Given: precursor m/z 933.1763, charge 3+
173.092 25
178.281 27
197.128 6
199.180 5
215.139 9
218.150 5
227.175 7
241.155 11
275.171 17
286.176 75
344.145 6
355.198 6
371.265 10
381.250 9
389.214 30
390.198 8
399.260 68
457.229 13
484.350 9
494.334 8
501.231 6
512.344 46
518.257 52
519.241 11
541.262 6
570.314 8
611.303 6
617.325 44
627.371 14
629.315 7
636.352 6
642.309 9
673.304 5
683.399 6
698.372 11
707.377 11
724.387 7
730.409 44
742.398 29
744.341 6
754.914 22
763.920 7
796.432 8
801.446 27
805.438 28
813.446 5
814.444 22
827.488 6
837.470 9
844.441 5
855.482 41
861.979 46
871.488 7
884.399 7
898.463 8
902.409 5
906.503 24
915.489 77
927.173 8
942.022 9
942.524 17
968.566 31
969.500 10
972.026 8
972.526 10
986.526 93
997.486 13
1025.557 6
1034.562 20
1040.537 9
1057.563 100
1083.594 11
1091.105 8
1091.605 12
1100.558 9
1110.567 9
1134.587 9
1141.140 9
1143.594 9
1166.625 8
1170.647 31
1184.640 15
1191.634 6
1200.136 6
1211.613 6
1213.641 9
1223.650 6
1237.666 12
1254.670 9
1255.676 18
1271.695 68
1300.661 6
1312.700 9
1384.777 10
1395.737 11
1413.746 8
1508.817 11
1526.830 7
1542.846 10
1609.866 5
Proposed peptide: TAILIDDIIDTAGTITLAANALVENGAK
P(correct): 99%
Mods: none
Chemical formula: C122H209N31O43
Matched intensity: 73%
Backbone bonds with an ion: 25 of 27
Protein: Ribose-phosphate pyrophosphokinase (prs, P14193)
Species: Bacillus subtilis
What each peak is:
b2	173.092
internal TI-18	197.128
internal IL-28	199.180
internal TI	215.139
y2	218.150
internal IL	227.175
y3	275.171
b3	286.176
internal IDD	344.145
a4	371.265
b4-18	381.250
y4	389.214
b4	399.260
internal LIDD	457.229
a5	484.350
b5-18	494.334
y5-17	501.231
b5	512.344
y5	518.257
y6	617.325
b6	627.371
y13(2+)	636.352
b7-18	724.387
y7	730.409
b7	742.398
y8	801.446
a8	827.488
b8-18	837.470
b8	855.482
y9-17	898.463
y9	915.489
p-18(3+)	927.173
b9	968.566
y10-17	969.500
y20(2+)	972.026
y20(2+)+i	972.526
y10	986.526
y11-17	1040.537
y11	1057.563
b10	1083.594
y23-18(2+)	1134.587
y23(2+)	1143.594
b11-18	1166.625
y12	1170.647
b11	1184.640
y24-17(2+)	1191.634
y24(2+)	1200.136
b12-18	1237.666
y13-17	1254.670
b12	1255.676
y13	1271.695
b13	1312.700
y14	1384.777
b14-18	1395.737
b14	1413.746
b15-18	1508.817
b15	1526.830
y16	1542.846
b16-18	1609.866

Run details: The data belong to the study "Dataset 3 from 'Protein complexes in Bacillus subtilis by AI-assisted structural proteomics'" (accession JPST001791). Species of origin: Bacillus subtilis subsp. subtilis str. 168. The sample: strain: 168; material: cells, soluble proteome; treatment: in-cell crosslinking with DSSO; extract: crosslinked peptides enriched by cation exchange and size exclusion chromatography. Protease for the digest: trypsin. Source instrument: Orbitrap Fusion Lumos.